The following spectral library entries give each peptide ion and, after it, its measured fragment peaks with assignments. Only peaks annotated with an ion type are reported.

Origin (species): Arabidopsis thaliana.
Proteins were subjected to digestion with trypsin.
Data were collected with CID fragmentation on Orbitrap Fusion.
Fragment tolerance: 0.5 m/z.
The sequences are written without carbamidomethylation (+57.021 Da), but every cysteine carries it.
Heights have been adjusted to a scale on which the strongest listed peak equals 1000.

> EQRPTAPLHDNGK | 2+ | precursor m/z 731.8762
<pre>
318.35 (48) y3,
553.35 (29) y5-NH3,
570.18 (98) y5,
667.42 (235) y12++,
722.93 (1000) precursor-H2O++,
851.57 (47) y8,
893.48 (71) b8,
1030.59 (112) b9,
1049.60 (38) y10,
1050.49 (30) y10 M+1,
1145.72 (54) b10
</pre>
Estimated confidence: 99%